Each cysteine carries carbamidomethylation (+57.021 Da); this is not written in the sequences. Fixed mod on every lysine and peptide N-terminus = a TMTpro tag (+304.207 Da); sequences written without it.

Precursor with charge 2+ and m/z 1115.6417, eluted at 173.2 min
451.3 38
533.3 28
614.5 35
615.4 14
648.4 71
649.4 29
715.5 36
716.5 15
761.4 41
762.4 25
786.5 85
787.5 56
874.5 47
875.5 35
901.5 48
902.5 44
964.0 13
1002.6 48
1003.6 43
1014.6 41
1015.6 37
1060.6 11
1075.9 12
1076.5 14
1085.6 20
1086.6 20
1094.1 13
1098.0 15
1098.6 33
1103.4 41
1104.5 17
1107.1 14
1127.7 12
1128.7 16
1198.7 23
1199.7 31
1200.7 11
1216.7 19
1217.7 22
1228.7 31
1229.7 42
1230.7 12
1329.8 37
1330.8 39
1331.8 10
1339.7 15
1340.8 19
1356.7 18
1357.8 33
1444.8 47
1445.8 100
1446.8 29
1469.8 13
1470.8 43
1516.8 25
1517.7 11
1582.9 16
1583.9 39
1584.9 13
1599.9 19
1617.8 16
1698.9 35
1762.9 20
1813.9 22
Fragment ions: 451.3: y1 +K | 614.5: y2 +Y | 715.5: y3 +T | 786.5: y4 +A | 901.5: y5 +D | 1014.6: y6 +L | 1127.7: y7 +L | 1228.7: y8 +T | 1356.7: y9 +Q | 1469.8: y10 +L | 1582.9: y11 +I | 533.3: b2 +ID | 648.4: b3 +D | 761.4: b4 +I | 874.5: b5 +L | 1002.6: b6 +Q | 1216.7: b8 +TL | 1329.8: b9 +L | 1444.8: b10 +D | 1339.7: y9-NH3 | 1085.6: b7-H2O | 1086.6: b7-NH3 | 1198.7: b8-H2O | 1199.7: b8-NH3 | 1599.9: b12-NH3 | 1762.9: b13-NH3 | 615.4: y2 isotope | 649.4: b3 isotope | 716.5: y3 isotope | 762.4: b4 isotope | 787.5: y4 isotope | 1200.7: b8-NH3 isotope | 1330.8: b9 isotope
Putative peptide: IDDILQTLLDATYK (confidence 99%)
Mods: only the fixed ones; Bond coverage: 12 of 13; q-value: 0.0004; Taxon: Homo sapiens; Precursor neutral mass: 2229.269 Da; Order taken from the database: I1-D2

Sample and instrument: Sample organism: Homo sapiens. Experimental condition: strain: Ramos; material: cells; extract: streptavidin enrichment of probe-labelled proteins (protein-directed ABPP); method: TMT multiplex, MS3, Orbitrap; multiplexed conditions: DMSO or competitors FWG-1A, FWG-1B, FWG-2A, FWG-2B (50 µM, 3 h) followed by alkyne probes FWG-3A, FWG-3B, FWG-4A, FWG-4B (10 µM, 1 h); fraction: 10. Proteolysis was carried out with trypsin. The experiment used CID for fragmentation. Fragment masses are of low resolution, good to about 0.5 m/z.